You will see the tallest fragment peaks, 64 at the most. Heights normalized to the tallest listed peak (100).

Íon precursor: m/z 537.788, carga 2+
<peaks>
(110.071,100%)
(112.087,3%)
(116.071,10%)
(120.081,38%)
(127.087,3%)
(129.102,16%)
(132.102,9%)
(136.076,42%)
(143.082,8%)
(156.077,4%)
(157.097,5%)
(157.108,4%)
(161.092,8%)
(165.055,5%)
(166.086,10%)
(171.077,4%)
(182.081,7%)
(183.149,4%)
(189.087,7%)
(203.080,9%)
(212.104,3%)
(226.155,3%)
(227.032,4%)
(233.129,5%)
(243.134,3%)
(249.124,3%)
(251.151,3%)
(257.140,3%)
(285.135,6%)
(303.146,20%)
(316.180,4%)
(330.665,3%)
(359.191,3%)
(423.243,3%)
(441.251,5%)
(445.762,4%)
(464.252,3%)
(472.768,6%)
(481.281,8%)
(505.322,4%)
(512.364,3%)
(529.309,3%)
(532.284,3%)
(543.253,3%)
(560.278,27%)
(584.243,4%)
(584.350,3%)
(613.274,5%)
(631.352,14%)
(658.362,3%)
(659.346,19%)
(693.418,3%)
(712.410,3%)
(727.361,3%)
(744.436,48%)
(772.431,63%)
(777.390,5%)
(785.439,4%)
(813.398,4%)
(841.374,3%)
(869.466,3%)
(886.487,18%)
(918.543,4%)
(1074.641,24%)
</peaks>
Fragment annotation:
ion	m/z
y1	166.086
y2	303.146
y6	785.439
y7	886.487
b2	189.087
b5	560.278
b6	659.346
b7	772.431
y2-H2O	285.135
y7-NH3	869.466
b2-H2O	171.077
b5-NH3	543.253
a2	161.092
a5	532.284
a6	631.352
a7	744.436
int(LH)	251.151
imm(H)	110.071
imm(R-NH3)	112.087
imm(F)	120.081
Interpretation: STTNRVLHF, probability 99%
Modifications: none
Calculated monoisotopic mass: 1073.5618 Da
Share of listed intensity explained: 60%
Bond coverage: 6 of 8
From protein: Translation initiation factor eIF2B subunit epsilon (EIF2B5, Q13144)
Taxon: Homo sapiens
Residues the ladder does not order: S1-T2, N4-R5

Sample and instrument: Source species: Homo sapiens. Sample details: material: lung tumor tissue; clinical group: non-small cell lung carcinoma; extract: MHC class I immunoprecipitation (W6/32), eluted peptides. A protease was not used on the sample before the peptides were measured. Instrument used: orbitrap.